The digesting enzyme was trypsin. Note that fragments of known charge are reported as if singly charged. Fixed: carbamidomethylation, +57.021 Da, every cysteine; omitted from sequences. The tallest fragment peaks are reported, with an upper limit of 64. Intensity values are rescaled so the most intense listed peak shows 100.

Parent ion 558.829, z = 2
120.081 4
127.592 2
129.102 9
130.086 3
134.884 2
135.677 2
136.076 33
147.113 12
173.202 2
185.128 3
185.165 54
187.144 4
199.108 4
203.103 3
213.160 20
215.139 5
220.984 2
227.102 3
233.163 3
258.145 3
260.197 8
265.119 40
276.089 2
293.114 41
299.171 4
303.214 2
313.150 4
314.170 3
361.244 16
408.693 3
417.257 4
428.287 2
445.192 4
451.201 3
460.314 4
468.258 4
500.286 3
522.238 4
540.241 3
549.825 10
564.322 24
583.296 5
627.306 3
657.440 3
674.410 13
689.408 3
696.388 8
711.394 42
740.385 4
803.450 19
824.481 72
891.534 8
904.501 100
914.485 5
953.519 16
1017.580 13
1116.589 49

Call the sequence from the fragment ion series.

From precursor m/z 558.829 and charge 2+, the neutral mass comes to 1115.643 Da.

Series: y; read from: C-terminus; start: water plus a proton (19.018):
y1 147.113: +128.095 = K
y2 260.197: +113.084 = L/I
y3 361.244: +101.047 = T
y4 460.314: +99.070 = V
y6 674.410: +214.096 = a gap that fits D + V (order open)
y7 803.450: +129.040 = E
y8 904.501: +101.051 = T
y9 1017.580: +113.079 = L/I
MH+ - last y ion: 99.07 = V

Sequence with mass gaps: VLTE<gap 214.096>VTLK. L stands for leucine or isoleucine, which have the same mass.

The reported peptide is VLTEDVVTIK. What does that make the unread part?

Gap 214.096 -> DV (214.095)
Total: 1115.644 Da calculated, 1115.643 Da from the precursor.

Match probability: 0.99
Marked peaks: y8 at 904.501, a2 at 185.165, b2 at 213.160, y7 at 803.450, y3 at 361.244, y6 at 674.410, y9 at 1017.580, y1 at 147.113, p-H2O++ at 549.825, y1-H2O at 129.102, y2 at 260.197, int(TEDV) at 445.192, y4 at 460.314, int(DVV) at 314.170, y1-NH3 at 130.086, y9-H2O++ at 500.286